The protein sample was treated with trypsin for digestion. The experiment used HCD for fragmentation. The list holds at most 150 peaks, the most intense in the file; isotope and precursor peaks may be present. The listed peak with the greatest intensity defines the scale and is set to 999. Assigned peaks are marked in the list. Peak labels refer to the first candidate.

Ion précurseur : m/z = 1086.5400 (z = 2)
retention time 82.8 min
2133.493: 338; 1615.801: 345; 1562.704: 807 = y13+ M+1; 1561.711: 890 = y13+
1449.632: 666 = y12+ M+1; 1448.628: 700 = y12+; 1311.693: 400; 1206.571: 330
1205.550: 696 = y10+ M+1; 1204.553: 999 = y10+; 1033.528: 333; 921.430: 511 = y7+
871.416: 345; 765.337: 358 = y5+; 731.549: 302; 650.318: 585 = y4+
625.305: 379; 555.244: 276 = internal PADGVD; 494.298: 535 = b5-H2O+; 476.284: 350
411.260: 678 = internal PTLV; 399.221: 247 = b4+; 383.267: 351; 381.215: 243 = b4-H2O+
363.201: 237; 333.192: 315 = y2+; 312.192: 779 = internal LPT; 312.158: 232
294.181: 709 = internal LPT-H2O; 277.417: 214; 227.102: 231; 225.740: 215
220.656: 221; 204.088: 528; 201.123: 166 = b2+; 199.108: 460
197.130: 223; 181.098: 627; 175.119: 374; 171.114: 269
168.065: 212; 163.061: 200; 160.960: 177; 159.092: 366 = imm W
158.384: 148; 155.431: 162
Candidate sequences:
1. SLPTLVLDEPADGVDWMWK	confident
Modifications: none
Calculated mass: 2171.0609 Da
Intensity explained: 56%
Bond coverage: 9 of 18
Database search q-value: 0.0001
Neutral mass: 2171.065 Da
Order not shown by the fragments: S1-L2, P3-T4, L5-V6, D8-E9, P10-D12, G13-V14, W16-M17, W18-K19